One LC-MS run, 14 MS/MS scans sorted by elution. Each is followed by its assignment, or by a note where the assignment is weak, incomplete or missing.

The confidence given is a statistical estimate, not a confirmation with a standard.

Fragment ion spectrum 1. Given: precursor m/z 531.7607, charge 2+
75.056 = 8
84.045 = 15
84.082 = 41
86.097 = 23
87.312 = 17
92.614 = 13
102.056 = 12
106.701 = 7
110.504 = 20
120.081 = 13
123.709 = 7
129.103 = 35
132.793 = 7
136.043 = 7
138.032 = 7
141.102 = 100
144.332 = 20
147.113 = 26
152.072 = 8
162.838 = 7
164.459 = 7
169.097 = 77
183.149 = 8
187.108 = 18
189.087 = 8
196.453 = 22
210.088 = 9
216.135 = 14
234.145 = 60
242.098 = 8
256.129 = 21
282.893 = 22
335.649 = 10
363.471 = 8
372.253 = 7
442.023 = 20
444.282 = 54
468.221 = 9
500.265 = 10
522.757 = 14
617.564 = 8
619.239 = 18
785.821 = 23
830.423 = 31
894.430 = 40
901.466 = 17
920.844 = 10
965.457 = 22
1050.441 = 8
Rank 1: PASSM(+15.99)EPISK (confidence 99%)
Matched peaks: 147.113 y1 | 234.145 y2 | 444.282 y4 | 894.430 y8 | 965.457 y9 | 169.097 b2 | 256.129 b3 | 619.239 b6 | 129.103 y1-H2O | 216.135 y2-H2O | 830.423 y8-CH4SO | 901.466 y9-CH4SO | 141.102 a2 | 522.757 precursor-H2O^2 | 84.045 Imm-E-H2O | 84.082 Imm-K-NH3 | 86.097 Imm-L/I | 102.056 Imm-E

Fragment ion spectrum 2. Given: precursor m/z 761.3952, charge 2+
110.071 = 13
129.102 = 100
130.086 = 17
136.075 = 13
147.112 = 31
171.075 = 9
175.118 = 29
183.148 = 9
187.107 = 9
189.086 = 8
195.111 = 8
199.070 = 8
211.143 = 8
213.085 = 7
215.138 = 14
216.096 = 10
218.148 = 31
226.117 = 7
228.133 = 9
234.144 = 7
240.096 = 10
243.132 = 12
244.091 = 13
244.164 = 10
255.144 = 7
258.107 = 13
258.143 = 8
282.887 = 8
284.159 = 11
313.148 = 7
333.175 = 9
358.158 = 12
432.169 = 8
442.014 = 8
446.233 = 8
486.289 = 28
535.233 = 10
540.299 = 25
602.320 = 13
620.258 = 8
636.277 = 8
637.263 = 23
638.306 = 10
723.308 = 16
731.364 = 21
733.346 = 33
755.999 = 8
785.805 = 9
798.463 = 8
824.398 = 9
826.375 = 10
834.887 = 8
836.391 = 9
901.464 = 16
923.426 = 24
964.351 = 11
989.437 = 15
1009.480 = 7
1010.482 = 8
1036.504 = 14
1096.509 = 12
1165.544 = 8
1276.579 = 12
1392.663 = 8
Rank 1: KVQELSISTSDDAK isolated at M+1 (confidence 99%)
Matched peaks: 147.112 y1 | 218.148 y2 | 333.175 y3 | 535.233 y5 | 636.277 y6 | 723.308 y7 | 836.391 y8 | 923.426 y9 | 1036.504 y10 | 1165.544 y11 | 1392.663 y13 | 798.463 b7 | 129.102 y1-H2O | 130.086 y1-NH3 | 1276.579 y12-NH3 | 638.306 y12-H2O^2 | 211.143 b2-NH3

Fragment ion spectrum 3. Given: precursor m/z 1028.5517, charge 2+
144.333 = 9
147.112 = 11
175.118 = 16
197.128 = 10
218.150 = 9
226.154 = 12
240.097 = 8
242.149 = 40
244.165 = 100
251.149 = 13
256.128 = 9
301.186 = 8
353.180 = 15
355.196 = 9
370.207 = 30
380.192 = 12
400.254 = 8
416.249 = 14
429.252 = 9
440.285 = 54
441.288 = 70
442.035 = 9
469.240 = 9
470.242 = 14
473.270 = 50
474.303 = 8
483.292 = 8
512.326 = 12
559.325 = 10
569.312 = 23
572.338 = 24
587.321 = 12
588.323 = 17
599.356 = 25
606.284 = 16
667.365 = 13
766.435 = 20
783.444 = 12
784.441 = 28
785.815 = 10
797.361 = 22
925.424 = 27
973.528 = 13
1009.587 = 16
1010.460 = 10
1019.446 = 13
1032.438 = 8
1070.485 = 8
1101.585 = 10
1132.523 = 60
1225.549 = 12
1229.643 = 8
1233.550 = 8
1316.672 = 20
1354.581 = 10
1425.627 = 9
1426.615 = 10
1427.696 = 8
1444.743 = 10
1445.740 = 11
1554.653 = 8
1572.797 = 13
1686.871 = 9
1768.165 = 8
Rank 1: IQQLQQSQQSSQVVGPTKA isolated at M+1 (confidence 99%)
Matched peaks: 218.150 y2 | 416.249 y4 | 473.270 y5 | 572.338 y6 | 973.528 y10 | 1101.585 y11 | 1229.643 y12 | 1316.672 y13 | 1444.743 y14 | 1572.797 y15 | 242.149 b2 | 370.207 b3 | 483.292 b4 | 301.186 y3-H2O | 1427.696 y14-NH3 | 353.180 b3-NH3 | 256.128 GPT internal | 355.196 VGPT internal | 1445.740 y14 M+1

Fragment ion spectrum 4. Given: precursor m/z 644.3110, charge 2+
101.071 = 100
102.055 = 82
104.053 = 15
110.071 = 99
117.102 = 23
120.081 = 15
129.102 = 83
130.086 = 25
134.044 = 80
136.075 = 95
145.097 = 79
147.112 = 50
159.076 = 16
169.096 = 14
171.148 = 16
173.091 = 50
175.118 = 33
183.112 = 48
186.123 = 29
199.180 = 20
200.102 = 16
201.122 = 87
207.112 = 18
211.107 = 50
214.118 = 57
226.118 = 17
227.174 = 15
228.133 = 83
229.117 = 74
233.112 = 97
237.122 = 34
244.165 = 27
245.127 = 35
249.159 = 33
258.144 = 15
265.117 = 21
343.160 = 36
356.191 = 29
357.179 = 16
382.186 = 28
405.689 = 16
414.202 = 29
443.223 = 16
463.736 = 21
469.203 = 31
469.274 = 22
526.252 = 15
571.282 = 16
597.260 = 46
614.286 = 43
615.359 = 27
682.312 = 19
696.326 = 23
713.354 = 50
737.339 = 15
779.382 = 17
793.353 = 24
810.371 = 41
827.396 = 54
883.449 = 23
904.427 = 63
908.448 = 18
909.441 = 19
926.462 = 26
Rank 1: VQQSGNVNVEVD (confidence 99%)
Matched peaks: 134.044 y1 | 233.112 y2 | 228.133 b2 | 356.191 b3 | 443.223 b4 | 614.286 b6 | 713.354 b7 | 827.396 b8 | 926.462 b9 | 211.107 b2-NH3 | 597.260 b6-NH3 | 696.326 b7-NH3 | 810.371 b8-NH3 | 908.448 b9-H2O | 909.441 b9-NH3 | 343.160 NVE internal | 101.071 Imm-Q | 102.055 Imm-E

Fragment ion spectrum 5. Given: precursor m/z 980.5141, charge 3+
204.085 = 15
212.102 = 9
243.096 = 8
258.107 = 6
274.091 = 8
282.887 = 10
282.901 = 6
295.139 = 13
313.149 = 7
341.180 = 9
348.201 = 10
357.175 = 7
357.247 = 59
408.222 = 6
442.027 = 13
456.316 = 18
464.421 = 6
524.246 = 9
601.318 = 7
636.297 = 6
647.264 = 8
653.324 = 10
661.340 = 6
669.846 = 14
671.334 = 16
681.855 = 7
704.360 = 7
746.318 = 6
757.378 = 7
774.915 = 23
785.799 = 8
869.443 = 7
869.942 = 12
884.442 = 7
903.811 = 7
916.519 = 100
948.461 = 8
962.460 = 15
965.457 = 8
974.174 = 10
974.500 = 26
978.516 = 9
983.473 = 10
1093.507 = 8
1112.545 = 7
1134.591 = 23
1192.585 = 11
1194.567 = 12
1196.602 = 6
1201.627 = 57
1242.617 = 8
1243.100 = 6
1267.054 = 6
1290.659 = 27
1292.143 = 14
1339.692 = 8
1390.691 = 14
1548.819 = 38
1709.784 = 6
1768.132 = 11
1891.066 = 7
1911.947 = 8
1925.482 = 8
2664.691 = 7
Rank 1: ETKPSQPSQPNPVPLHPETSTTEVPIK isolated at M+1 (confidence 90%)
Matched peaks: 357.247 y3 | 456.316 y4 | 1201.627 y11 | 601.318 y11^2 | 669.846 y12^2 | 1548.819 y14 | 774.915 y14^2 | 978.516 y18^2 | 1134.591 y21^2 | 1290.659 y24^2 | 671.334 b6 | 983.473 b9 | 1194.567 b11 | 1390.691 b13 | 869.443 b16^2 | 661.340 y12-NH3^2 | 341.180 b3-H2O | 653.324 b6-H2O | 965.457 b9-H2O | 974.174 precursor-H2O^3 | 974.500 precursor-NH3^3 | 212.102 PN internal | 295.139 PSQ-H2O internal | 313.149 PSQ internal | 348.201 PLH internal | 408.222 PNPV internal | 524.246 PSQPN internal | 869.942 b16^2 M+1

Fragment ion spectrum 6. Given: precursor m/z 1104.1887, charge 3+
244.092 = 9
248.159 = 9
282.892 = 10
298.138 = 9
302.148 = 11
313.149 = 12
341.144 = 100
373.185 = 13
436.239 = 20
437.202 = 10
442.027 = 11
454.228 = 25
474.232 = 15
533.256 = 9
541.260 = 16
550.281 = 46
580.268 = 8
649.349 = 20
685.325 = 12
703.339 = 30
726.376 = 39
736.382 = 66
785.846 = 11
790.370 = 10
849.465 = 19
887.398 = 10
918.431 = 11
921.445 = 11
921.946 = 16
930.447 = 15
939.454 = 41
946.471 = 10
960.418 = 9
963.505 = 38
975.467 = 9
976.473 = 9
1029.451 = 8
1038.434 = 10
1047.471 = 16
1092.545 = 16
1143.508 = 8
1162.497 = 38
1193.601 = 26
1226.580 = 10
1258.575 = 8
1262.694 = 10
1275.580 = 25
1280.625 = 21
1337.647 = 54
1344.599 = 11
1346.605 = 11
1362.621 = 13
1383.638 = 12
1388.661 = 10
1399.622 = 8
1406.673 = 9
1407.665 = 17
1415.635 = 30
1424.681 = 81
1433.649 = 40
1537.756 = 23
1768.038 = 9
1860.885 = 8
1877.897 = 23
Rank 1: PFGATTQSQEDLSAPNELSGSTENLSVNSTTK (confidence 99%)
Matched peaks: 248.159 y2 | 436.239 y4 | 550.281 y5 | 649.349 y6 | 736.382 y7 | 849.465 y8 | 963.505 y9 | 1092.545 y10 | 1193.601 y11 | 1280.625 y12 | 1337.647 y13 | 1424.681 y14 | 1537.756 y15 | 1877.897 y18 | 939.454 y18^2 | 302.148 b3 | 373.185 b4 | 474.232 b5 | 703.339 b7 | 790.370 b8 | 918.431 b9 | 1047.471 b10 | 1162.497 b11 | 1275.580 b12 | 1362.621 b13 | 1433.649 b14 | 533.256 y5-NH3 | 946.471 y9-NH3 | 1406.673 y14-H2O | 1407.665 y14-NH3 | 1860.885 y18-NH3 | 930.447 y18-H2O^2 | 685.325 b7-H2O | 1029.451 b10-H2O | 1344.599 b13-H2O | 1415.635 b14-H2O | 244.092 NE internal | 341.144 PNE internal | 454.228 PNEL internal | 541.260 PNELS internal

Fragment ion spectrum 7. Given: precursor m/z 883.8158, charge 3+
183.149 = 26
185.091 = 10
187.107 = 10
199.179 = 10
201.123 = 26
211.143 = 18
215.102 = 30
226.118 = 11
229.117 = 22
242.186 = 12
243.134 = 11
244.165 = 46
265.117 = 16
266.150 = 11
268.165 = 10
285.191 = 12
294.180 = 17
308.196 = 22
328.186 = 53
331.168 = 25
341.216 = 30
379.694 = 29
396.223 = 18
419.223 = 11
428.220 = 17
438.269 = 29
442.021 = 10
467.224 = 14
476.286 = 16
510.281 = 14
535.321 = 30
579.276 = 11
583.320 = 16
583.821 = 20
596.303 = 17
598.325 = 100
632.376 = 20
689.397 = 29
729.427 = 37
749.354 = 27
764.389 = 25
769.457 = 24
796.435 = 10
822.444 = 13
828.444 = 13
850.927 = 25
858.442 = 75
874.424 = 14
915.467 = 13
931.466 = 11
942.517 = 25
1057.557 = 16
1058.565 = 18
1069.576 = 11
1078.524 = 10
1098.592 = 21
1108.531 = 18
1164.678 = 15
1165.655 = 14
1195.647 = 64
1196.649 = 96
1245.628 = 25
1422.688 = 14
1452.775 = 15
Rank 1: SSNPPLPAPPVPLGQPPASNPPPPPPK isolated at M+2 (confidence 90%)
Matched peaks: 244.165 y2 | 341.216 y3 | 438.269 y4 | 535.321 y5 | 268.165 y5^2 | 632.376 y6 | 729.427 y7 | 1098.592 y11 | 1195.647 y12 | 598.325 y12^2 | 942.517 y19^2 | 596.303 b6 | 764.389 b8 | 1057.557 b11 | 1452.775 b15 | 579.276 b6-NH3 | 266.150 PAP internal | 294.180 PPV internal | 308.196 PPL internal | 396.223 PLGQ internal | 467.224 PPASN internal | 476.286 PPLPA internal | 583.320 PPPPPP internal | 1058.565 b11 M+1 | 1196.649 y12 M+1

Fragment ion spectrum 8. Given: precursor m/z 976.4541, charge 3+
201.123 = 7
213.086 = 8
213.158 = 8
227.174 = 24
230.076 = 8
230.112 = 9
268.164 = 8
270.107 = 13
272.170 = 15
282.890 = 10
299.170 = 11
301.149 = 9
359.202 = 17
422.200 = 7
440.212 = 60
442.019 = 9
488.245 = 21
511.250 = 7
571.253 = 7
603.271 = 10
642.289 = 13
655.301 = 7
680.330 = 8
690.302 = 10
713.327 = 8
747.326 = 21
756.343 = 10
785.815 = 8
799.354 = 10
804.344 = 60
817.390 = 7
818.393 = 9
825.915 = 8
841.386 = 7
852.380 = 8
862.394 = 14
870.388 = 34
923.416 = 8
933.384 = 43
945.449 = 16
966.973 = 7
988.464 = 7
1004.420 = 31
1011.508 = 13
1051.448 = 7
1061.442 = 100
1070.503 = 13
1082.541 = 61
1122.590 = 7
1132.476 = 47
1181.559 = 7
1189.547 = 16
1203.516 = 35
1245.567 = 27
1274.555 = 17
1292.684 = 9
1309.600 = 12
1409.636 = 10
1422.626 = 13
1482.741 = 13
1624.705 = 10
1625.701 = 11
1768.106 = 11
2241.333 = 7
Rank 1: VLPGDLGSSGGAAPLGGDMAAAGAEGGSDESPR isolated at M+1 (confidence 99%)
Matched peaks: 272.170 y2 | 359.202 y3 | 488.245 y4 | 603.271 y5 | 690.302 y6 | 747.326 y7 | 804.344 y8 | 933.384 y9 | 1004.420 y10 | 1061.442 y11 | 1132.476 y12 | 1203.516 y13 | 1274.555 y14 | 213.158 b2 | 1011.508 b12 | 1082.541 b13 | 1292.684 b15 | 230.076 GGD internal | 268.164 LPG internal | 270.107 PGD internal | 440.212 PGDLG internal | 571.253 PLGGDM internal

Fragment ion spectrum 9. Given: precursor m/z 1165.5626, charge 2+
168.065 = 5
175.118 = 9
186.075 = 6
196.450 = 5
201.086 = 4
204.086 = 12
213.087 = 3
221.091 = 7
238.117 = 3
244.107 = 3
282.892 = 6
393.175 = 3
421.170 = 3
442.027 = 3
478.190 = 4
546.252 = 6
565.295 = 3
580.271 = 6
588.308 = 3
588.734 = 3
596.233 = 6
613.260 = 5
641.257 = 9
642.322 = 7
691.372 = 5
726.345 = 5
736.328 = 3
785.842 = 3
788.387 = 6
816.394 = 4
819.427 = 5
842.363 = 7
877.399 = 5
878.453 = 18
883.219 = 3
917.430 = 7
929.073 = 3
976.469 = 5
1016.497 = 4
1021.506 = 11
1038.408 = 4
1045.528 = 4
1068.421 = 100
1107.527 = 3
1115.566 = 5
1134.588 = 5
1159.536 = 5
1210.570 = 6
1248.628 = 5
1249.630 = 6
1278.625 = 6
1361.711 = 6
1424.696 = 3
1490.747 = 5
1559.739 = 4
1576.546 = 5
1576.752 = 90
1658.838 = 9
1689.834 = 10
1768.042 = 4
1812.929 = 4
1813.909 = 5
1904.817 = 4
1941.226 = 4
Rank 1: GWASDGPPAELNIMAQSTSIQR isolated at M+1 (confidence 99%)
Matched peaks: 175.118 y1 | 691.372 y6 | 819.427 y7 | 1021.506 y9 | 1134.588 y10 | 1248.628 y11 | 1361.711 y12 | 1490.747 y13 | 1658.838 y15 | 878.453 y16^2 | 1812.929 y17 | 244.107 b2 | 1249.630 y11 M+1

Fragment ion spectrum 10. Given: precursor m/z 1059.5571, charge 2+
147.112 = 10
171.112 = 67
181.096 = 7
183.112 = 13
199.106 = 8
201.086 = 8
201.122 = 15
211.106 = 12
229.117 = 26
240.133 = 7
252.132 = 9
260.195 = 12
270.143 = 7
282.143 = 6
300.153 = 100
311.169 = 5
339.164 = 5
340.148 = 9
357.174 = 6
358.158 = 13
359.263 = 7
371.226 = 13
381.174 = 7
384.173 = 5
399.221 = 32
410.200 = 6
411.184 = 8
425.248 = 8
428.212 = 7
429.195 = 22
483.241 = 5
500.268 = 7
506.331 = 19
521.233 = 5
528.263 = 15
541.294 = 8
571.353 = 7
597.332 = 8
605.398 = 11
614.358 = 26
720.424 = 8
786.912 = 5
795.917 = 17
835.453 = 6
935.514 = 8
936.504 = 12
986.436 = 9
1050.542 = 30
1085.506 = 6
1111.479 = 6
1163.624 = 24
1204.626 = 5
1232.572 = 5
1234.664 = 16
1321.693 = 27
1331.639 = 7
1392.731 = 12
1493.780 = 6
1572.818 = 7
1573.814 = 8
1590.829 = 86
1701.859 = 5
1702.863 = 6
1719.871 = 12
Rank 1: AVEVEPTASALNTN(+0.98)DVFVLK (confidence 90%) / AVEVEPTASALN(+0.98)TNDVFVLK (confidence 5%)
The site of the modification is ambiguous.
Matched peaks, assuming the first: 147.112 y1 | 260.195 y2 | 359.263 y3 | 506.331 y4 | 605.398 y5 | 720.424 y6 | 835.453 y7 | 936.504 y8 | 1050.542 y9 | 1163.624 y10 | 1234.664 y11 | 1321.693 y12 | 1392.731 y13 | 1493.780 y14 | 1590.829 y15 | 795.917 y15^2 | 1719.871 y16 | 171.112 b2 | 300.153 b3 | 399.221 b4 | 528.263 b5 | 1572.818 y15-H2O | 1573.814 y15-NH3 | 786.912 y15-H2O^2 | 1701.859 y16-H2O | 282.143 b3-H2O | 371.226 a4 | 500.268 a5 | 181.096 PT-H2O internal | 199.106 PT internal | 201.122 VE-CO internal | 211.106 VE-H2O internal | 229.117 VE internal | 252.132 PTA-H2O internal | 270.143 PTA internal | 340.148 EVE-H2O internal | 357.174 PTAS internal | 358.158 EVE internal | 428.212 PTASA internal | 541.294 PTASAL internal | 1702.863 y16-H2O M+1

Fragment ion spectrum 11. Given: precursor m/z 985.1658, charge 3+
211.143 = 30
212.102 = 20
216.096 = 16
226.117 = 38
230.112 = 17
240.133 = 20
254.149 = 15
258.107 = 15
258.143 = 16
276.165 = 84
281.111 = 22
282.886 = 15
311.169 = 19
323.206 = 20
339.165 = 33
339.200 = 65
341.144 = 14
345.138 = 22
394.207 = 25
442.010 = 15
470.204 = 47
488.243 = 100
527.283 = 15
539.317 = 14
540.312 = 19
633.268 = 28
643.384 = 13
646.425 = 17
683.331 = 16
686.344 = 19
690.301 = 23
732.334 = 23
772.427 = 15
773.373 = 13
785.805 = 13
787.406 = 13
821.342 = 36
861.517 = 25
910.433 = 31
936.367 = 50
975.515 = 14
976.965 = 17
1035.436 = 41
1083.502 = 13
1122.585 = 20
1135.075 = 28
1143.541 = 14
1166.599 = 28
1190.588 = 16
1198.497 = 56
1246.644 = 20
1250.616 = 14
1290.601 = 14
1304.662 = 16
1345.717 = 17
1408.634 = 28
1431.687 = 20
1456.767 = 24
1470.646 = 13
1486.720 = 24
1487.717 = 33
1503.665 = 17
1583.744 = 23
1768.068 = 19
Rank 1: TDQPIQPPKPLLTNPLYVDMSDPDTR isolated at M+2 (confidence 90%)
Matched peaks: 276.165 y2 | 488.243 y4 | 690.301 y6 | 821.342 y7 | 936.367 y8 | 1035.436 y9 | 1198.497 y10 | 1408.634 y12 | 1135.075 y20^2 | 345.138 b3 | 683.331 b6 | 772.427 b14^2 | 1190.588 y21-NH3^2 | 1246.644 y22-H2O^2 | 1122.585 b20-H2O^2 | 1166.599 b21-NH3^2 | 323.206 PPK internal | 339.200 QPI internal | 341.144 DQP internal | 539.317 PLLTN internal | 646.425 PPKPLL internal

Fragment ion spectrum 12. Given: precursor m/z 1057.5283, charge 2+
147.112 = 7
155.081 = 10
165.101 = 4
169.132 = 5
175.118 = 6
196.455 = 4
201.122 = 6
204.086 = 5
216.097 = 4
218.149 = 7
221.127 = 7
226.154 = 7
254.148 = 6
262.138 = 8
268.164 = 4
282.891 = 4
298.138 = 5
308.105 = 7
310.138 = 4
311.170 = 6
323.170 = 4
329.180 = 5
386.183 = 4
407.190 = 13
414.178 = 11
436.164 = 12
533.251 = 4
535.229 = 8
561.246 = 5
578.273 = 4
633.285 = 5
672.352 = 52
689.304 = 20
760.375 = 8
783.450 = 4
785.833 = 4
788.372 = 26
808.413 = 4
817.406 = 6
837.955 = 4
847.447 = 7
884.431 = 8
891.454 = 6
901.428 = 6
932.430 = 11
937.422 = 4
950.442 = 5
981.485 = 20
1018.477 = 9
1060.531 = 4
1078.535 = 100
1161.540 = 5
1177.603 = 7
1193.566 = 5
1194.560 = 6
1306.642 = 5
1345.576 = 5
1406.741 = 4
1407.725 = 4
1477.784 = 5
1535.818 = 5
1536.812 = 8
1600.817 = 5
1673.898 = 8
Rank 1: TFPGVC(+57.02)FQVPPPDPEAIDK (confidence 90%)
Matched peaks: 147.112 y1 | 262.138 y2 | 672.352 y6 | 884.431 y8 | 981.485 y9 | 1078.535 y10 | 1177.603 y11 | 937.422 b8 | 1060.531 y10-H2O | 1018.477 b9-H2O | 221.127 a2 | 254.148 PGV internal | 298.138 PEA internal | 310.138 PPD internal | 407.190 PPPD internal | 414.178 PGVC(+57.02) internal | 436.164 C(+57.02)FQ internal | 535.229 VC(+57.02)FQ internal | 561.246 PGVC(+57.02)F internal | 633.285 PPPDPE internal | 689.304 PGVC(+57.02)FQ internal

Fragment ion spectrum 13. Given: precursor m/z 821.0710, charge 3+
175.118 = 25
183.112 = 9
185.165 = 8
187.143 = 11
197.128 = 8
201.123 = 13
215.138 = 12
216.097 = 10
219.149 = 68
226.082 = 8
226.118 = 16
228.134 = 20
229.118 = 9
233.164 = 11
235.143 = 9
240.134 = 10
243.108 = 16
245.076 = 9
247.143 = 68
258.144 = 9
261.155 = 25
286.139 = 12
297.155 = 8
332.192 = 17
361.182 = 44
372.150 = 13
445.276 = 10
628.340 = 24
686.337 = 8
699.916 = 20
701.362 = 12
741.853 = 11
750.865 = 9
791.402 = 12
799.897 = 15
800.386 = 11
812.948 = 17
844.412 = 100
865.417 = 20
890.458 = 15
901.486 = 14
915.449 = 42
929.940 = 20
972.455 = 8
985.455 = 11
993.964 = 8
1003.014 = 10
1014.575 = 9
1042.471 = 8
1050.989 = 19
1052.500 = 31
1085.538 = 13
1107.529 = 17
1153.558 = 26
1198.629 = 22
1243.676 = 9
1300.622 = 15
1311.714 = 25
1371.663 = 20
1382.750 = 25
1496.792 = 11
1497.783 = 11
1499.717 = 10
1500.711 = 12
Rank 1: VFLNQEMVQAFTHAPATVDGER isolated at M+1 (confidence 99%)
Matched peaks: 175.118 y1 | 361.182 y3 | 844.412 y8 | 915.449 y9 | 1052.500 y10 | 1153.558 y11 | 1300.622 y12 | 1371.663 y13 | 686.337 y13^2 | 1499.717 y14 | 799.897 y15^2 | 865.417 y16^2 | 929.940 y17^2 | 993.964 y18^2 | 1050.989 y19^2 | 1107.529 y20^2 | 247.143 b2 | 741.853 y14-NH3^2 | 985.455 y18-NH3^2 | 1042.471 y19-NH3^2 | 800.386 b14-NH3^2 | 219.149 a2 | 183.112 TV-H2O internal | 201.123 TV internal | 228.134 LN internal | 240.134 APA internal | 243.108 NQ internal | 372.150 NQE internal | 1500.711 y14 M+1

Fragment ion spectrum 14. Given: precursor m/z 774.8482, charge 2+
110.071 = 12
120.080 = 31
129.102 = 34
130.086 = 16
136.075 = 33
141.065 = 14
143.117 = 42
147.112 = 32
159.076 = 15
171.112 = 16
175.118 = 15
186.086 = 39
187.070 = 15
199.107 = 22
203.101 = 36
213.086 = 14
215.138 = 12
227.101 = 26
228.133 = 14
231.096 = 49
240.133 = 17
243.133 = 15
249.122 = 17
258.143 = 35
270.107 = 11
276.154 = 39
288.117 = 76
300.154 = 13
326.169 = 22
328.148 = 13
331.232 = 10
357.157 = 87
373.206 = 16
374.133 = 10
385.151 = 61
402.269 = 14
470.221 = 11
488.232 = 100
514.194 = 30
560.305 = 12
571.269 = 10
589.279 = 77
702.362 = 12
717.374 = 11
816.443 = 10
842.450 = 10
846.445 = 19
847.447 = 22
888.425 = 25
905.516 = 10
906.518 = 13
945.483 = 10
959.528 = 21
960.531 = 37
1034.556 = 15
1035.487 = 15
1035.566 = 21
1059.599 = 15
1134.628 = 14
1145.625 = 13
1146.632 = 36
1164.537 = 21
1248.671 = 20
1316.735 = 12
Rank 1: C(+39.99)AGIEFDAITPDEK (confidence 70%)
Matched peaks: 147.112 y1 | 276.154 y2 | 488.232 y4 | 589.279 y5 | 702.362 y6 | 888.425 y8 | 1035.487 y9 | 1164.537 y10 | 385.151 b4 | 514.194 b5 | 129.102 y1-H2O | 130.086 y1-NH3 | 258.143 y2-H2O | 470.221 y4-H2O | 571.269 y5-H2O | 357.157 a4 | 300.154 GIE internal | 120.080 Imm-F

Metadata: The sample derives from Sparus aurata. The sample: material: skin mucus; treatment: hypoxia. Digest: trypsin. Spectra from Q Exactive.